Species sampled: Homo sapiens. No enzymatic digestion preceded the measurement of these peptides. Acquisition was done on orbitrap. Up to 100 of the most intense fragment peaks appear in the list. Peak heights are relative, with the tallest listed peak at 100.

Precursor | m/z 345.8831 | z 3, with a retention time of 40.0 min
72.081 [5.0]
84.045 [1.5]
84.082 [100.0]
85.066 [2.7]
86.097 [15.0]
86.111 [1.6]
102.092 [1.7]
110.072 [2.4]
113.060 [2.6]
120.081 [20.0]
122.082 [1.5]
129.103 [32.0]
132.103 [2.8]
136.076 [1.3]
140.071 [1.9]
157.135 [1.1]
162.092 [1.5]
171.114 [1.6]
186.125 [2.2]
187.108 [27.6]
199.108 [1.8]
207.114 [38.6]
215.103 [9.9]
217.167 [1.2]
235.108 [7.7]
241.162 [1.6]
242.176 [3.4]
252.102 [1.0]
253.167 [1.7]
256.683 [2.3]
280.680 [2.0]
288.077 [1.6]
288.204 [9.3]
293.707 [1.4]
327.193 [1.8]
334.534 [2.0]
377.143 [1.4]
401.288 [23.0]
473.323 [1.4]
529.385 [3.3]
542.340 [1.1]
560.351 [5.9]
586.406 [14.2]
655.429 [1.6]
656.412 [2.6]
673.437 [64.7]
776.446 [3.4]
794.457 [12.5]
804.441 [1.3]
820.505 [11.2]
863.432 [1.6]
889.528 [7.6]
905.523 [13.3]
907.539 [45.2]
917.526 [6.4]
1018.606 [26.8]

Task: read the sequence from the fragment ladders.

With a charge of 3+, the precursor at m/z 345.8831 amounts to 1034.627 Da as a neutral molecule.

y ladder, starting at 19.018 for water plus a proton, read from the C-terminus:
y1 132.103: +113.085 = L/I
y2 288.204: +156.101 = R
y3 401.288: +113.084 = L/I
y4 529.385: +128.097 = K
y5 586.406: +57.021 = G
y6 673.437: +87.031 = S
y7 820.505: +147.068 = F
y8 907.539: +87.034 = S
Gap from the last y ion to MH+: 128.10 = K

Sequence matched: KSFSGKLRL (theoretical mass 1034.624 Da). The mass differences alone cannot distinguish L from I.

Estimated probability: 99%
What each peak is:
- 84.082: Imm-K-NH3
- 86.097: Imm-L/I
- 120.081: Imm-F
- 132.103: y1
- 186.125: GK internal
- 199.108: b2-NH3
- 207.114: SF-CO internal
- 235.108: SF internal
- 256.683: y4-NH3++
- 288.204: y2
- 293.707: y5++
- 401.288: y3
- 529.385: y4
- 586.406: y5
- 655.429: y6-H2O
- 656.412: y6-NH3
- 673.437: y6
- 820.505: y7
- 889.528: y8-H2O
- 907.539: y8